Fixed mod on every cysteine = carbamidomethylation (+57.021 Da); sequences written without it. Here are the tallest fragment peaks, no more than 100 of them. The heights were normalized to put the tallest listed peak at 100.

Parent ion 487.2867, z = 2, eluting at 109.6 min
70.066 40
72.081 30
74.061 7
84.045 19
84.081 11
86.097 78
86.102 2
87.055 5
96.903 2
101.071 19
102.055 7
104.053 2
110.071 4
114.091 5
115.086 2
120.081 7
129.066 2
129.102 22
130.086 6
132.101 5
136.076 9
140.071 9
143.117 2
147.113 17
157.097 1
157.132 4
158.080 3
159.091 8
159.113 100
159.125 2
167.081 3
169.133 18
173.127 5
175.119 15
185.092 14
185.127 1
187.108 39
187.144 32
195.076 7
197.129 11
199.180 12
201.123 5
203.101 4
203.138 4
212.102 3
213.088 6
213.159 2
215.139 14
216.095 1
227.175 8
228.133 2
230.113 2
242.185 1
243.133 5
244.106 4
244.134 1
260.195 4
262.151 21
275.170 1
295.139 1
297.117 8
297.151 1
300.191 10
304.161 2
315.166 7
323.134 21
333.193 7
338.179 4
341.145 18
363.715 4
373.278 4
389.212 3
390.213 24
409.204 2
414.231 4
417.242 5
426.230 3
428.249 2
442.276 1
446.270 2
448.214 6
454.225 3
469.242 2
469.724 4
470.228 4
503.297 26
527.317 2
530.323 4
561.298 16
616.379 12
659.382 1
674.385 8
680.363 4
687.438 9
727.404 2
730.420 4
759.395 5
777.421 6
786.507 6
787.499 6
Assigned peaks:
imm. V	72.081
imm. L/I	86.097
a2	159.113
y1	175.119
b2	187.108
y4-NH3++	216.095
y2	262.151
b3	300.191
y4	448.214
y5	561.298
y6	674.385
Putative peptide: SVLLIADSR (confidence 98%)
Modifications: none; Chemical formula: C42H76N12O14; Monoisotopic mass: 972.5604 Da; Precursor error: -1.6 ppm; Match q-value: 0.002; Residues whose order the peaks leave open: S1-V2, A6-D7

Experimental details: Digestion of the proteins employed trypsin. Fragmentation: HCD; instrument: Q Exactive.